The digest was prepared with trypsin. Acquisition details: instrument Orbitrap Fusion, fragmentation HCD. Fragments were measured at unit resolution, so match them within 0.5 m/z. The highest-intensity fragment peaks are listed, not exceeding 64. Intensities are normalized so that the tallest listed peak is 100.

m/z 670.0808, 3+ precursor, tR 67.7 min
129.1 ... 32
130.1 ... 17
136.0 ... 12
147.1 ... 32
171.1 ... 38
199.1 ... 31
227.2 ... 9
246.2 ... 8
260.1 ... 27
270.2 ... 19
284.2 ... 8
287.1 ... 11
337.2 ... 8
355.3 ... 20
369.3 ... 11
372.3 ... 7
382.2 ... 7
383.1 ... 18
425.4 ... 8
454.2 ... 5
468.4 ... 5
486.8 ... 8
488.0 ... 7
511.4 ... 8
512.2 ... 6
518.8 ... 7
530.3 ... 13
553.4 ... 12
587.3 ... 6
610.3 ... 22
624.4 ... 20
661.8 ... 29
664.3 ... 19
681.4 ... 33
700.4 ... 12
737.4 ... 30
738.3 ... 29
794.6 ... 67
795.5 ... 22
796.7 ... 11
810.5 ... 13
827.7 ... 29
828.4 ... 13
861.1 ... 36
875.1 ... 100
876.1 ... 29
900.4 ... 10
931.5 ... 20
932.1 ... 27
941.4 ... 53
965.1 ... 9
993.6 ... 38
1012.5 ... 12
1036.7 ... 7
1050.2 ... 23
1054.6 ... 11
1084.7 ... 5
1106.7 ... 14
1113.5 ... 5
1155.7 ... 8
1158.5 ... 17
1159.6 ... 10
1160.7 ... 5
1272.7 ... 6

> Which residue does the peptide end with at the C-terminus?
That is lysine (K).

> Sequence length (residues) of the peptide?
Residue count: 18.

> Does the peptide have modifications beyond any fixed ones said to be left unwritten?
No reportable modification.

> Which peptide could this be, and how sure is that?
* RVVVGLLLGEVIRTNELK, probability 99%

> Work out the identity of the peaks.
129.1 a1 or y1-H2O, 147.1 y1, 260.1 y2, 337.2 b3-H2O, 355.3 b3, 369.3 b7++, 486.8 y8++, 511.4 b5, 518.8 b10++, 587.3 y5-NH3, 624.4 b6, 664.3 precursor-H2O+++, 737.4 b7, 810.5 b15++, 827.7 y15++, 875.1 b16++, 931.5 b17++, 1036.7 b10, 1158.5 y10, 1159.6 y10 isotope

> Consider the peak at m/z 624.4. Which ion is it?
mz=624.4; ion=b6; description=the first 6 residues (RVVVGL), charge 1+

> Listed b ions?
b3, b5, b6, b7, b10, b15, b16 and b17.